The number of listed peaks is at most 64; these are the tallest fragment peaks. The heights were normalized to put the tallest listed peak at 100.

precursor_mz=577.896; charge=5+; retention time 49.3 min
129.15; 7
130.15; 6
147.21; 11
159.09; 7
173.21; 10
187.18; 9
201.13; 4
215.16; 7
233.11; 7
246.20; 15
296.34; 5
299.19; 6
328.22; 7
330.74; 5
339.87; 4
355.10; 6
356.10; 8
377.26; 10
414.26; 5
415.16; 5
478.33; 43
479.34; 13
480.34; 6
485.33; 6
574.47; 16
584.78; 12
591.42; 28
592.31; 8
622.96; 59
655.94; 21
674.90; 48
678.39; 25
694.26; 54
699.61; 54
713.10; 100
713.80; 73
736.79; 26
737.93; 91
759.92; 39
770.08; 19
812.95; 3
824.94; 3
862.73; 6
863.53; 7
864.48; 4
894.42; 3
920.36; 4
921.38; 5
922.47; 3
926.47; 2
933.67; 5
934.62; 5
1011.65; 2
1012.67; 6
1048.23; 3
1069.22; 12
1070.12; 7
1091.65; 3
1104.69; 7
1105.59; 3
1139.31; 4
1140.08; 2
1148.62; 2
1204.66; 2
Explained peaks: 147.21 is y1; 246.20 is y2; 377.26 is y3; 478.33 is y4; 591.42 is y5; 296.34 is y5^2; 678.39 is y6; 339.87 is y6^2; 921.38 is y9; 299.19 is b3; 414.26 is b4; 770.08 is b14^2; 584.78 is b16^3; 933.67 is b17^2; 622.96 is b17^3; 655.94 is b18^3; 1069.22 is b20^2; 713.10 is b20^3; 736.79 is b21^3; 129.15 is y1-18; 574.47 is prec-18^5; 479.34 is y4 isotope; 592.31 is y5 isotope; 922.47 is y9 isotope
Ranked matches: {"IGQDYKGRVSVPTHPDDVGDASLTMVK": 0.99}
Mods: none; Bonds covered: 13 of 26; Protein match: Versican core protein (Vcan, Q62059); Residues: 93-119; Taxon: Mus musculus

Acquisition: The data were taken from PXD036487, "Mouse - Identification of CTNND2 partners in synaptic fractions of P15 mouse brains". The specimen is from Mus musculus. Sample details: strain: Swiss; material: brain synaptic membrane fraction; time: postnatal day 15. The digest was prepared with trypsin. Acquisition: HCD on Orbitrap Fusion. Fragments were measured at unit resolution, so match them within 0.5 m/z.